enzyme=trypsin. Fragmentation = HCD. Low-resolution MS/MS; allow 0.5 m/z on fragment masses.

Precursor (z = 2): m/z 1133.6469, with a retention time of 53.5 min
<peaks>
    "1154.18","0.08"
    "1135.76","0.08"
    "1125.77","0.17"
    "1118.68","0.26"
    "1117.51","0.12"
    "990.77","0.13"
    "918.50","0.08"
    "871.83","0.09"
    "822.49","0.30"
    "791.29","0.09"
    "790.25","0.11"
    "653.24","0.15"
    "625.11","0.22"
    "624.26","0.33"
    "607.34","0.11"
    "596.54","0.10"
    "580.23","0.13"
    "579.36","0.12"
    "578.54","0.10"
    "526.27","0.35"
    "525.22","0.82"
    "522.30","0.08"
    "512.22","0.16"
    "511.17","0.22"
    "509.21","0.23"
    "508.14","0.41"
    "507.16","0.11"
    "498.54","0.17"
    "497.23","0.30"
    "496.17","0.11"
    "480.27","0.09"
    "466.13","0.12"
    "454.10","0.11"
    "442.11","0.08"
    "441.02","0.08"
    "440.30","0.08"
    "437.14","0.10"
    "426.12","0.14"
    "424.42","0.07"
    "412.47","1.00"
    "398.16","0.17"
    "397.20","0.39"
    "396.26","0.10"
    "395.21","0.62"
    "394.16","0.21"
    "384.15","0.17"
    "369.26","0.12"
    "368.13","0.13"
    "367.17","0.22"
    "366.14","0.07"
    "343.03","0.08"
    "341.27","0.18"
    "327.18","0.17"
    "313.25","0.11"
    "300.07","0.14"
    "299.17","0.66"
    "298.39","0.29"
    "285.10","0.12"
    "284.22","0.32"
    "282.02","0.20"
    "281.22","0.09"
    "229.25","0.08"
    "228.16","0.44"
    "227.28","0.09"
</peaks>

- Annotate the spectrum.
  b2 (228.16) | b3-H2O (281.22) | b3-NH3 (282.02) | b3 (299.17) | y3-H2O (343.03) | a4 (384.15) | b4-H2O (394.16) | b4-NH3 (395.21) | b4-NH3 M+1 (396.26) | b4 (412.47) | b5 (525.22) | b5 M+1 (526.27) | a6 (596.54) | b6-NH3 (607.34) | b6 (624.26) | y5 (653.24) | y6 (790.25) | b8 (822.49) | y7 (918.50) | y9 (1117.51)

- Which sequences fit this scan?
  {"QVALLVPTTILAQQHYETIK": "high, 99%"}

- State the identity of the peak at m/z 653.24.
  The m/z 653.24 peak is y5, meaning the last 5 residues (YETIK), charge 1+.

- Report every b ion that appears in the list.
  b2, b3, b4, b5, b6 and b8.

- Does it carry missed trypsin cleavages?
  There are none.

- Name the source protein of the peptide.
  Transcription-repair-coupling factor (mfd, P37474), residues 674 to 693.